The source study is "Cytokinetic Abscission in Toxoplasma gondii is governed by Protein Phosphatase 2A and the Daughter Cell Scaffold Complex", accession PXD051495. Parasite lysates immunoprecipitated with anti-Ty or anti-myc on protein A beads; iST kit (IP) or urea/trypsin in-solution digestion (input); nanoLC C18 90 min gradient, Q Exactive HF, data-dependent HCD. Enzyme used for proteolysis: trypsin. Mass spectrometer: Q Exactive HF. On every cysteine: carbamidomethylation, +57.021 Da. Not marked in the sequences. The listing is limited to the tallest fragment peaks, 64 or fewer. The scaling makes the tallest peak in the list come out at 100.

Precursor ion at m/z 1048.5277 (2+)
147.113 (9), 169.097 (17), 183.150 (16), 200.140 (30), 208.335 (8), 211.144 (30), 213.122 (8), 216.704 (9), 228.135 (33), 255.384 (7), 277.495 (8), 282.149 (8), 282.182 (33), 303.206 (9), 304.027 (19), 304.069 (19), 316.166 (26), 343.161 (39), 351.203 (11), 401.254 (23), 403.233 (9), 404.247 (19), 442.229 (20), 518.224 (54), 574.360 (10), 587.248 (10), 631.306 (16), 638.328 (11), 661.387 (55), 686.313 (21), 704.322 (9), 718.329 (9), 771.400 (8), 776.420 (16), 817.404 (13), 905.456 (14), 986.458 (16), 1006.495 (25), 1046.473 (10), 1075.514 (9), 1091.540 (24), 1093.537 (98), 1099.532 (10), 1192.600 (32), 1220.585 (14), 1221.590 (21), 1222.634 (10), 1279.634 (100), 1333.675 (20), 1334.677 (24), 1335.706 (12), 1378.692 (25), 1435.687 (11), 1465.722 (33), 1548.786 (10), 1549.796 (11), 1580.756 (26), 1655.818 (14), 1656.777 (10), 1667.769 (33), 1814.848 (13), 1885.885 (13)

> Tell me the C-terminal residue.
K = lysine.

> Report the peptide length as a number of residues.
21 residues in total.

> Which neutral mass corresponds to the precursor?
2095.041 Da, found by subtracting 1.00728 from the m/z and multiplying the difference by 2.

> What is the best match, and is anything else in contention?
LPAFSDSVSVSTEDSGLTGVK (99%)

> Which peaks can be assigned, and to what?
147.11 → y(1)
169.10 → internal PA
183.15 → a(2)
211.14 → b(2)
282.18 → b(3)
303.21 → y(3)
316.17 → internal PAF
404.25 → y(4)
518.22 → internal PAFSD
574.36 → y(6)
631.31 → b(6)
661.39 → y(7)
718.33 → b(7)
776.42 → y(8)
817.40 → b(8)
905.46 → y(9)
1006.50 → y(10)
1075.51 → y(11)-H2O
1093.54 → y(11)
1192.60 → y(12)
1279.63 → y(13)
1378.69 → y(14)
1435.69 → b(14)
1465.72 → y(15)
1580.76 → y(16)
1667.77 → y(17)
1814.85 → y(18)
1885.89 → y(19)

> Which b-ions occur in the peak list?
b2, b3, b6, b7, b8 and b14.

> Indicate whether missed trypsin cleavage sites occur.
It has none.

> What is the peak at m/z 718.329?
The peak at m/z 718.329 comes from b(7), that is, the first 7 residues (LPAFSDS), charge 1+.

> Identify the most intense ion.
m/z 1279.634 is due to y(13), that is, the last 13 residues (SVSTEDSGLTGVK), charge 1+.